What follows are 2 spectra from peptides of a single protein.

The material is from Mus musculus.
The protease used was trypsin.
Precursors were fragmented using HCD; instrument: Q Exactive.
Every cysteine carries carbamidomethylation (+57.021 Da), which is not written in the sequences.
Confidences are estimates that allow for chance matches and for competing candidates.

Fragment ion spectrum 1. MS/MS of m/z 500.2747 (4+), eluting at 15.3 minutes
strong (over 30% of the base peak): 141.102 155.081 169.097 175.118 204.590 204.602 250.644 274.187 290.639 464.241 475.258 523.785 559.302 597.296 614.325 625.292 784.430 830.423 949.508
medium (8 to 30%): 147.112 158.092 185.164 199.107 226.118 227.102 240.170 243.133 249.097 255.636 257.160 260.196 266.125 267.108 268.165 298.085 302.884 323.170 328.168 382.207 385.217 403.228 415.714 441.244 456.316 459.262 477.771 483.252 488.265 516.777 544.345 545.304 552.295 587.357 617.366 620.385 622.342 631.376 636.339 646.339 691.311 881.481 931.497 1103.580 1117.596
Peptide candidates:
1. HQKIIEEAPAPGINPEVR (0.99)
Marked peaks: 274.187 is y2 | 614.325 is y5 | 559.302 is b10^2 | 141.102 is int(AP-CO) | 175.118 is y1 | 523.785 is b9^2 | 949.508 is b8 | 155.081 is int(PG) | 250.644 is y4^2 | 169.097 is int(AP) | 475.258 is b8^2 | 784.430 is y7 | 597.296 is y5-NH3 | 323.170 is int(PAPG) | 403.228 is y3 | 249.097 is b2-NH3 | 266.125 is b2 | 636.339 is b12^2 | 227.102 is int(PE) | 483.252 is y4-NH3 | 552.295 is y11-NH3^2 | 382.207 is int(PGIN) | 257.160 is y2-NH3 | 1117.596 is b10 | 881.481 is y8 | 199.107 is int(PE-CO) | 385.217 is y3-H2O | 441.244 is y8^2 | 268.165 is int(PGI) | 158.092 is y1-NH3 | 931.497 is b8-H2O | 226.118 is int(APG) | 1103.580 is y11-NH3 | 516.777 is y10-NH3^2 | 620.385 is b5 | 243.133 is int(IE)

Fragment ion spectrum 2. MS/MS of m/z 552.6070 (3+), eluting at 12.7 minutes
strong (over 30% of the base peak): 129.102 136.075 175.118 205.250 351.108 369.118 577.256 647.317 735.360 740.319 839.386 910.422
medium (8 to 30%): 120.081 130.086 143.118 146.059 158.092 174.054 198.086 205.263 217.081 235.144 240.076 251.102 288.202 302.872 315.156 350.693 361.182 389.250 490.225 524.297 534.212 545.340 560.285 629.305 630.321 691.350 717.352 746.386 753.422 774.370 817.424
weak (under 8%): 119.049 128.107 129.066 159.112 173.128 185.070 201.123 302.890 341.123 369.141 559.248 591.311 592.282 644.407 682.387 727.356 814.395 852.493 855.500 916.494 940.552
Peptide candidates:
1. KM[+15.9949]GVQSVAVYSEADR (0.99)
Marked peaks: 740.319 is y6 | 175.118 is y1 | 577.256 is y5 | 136.075 is Y immonium | 910.422 is y8 | 839.386 is y7 | 647.317 is b6 | 817.424 is b8 | 629.305 is b6-H2O | 490.225 is y4 | 746.386 is b7 | 361.182 is y3 | 217.081 is int(SE) | 158.092 is y1-NH3 | 315.156 is b6-H2O^2 | 753.422 is b8-CH4SO | 251.102 is int(YS) | 560.285 is b5 | 682.387 is b7-CH4SO | 916.494 is b9 | 852.493 is b9-CH4SO | 559.248 is y5-H2O

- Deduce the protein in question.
  Methylcrotonoyl-CoA carboxylase subunit alpha, mitochondrial (Mccc1, Q99MR8).

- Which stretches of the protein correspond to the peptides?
  KMGVQSVAVYSEADR (66-80), HQKIIEEAPAPGINPEVR (278-295).

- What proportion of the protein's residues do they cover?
  5% of the protein: 33 of 717 residues.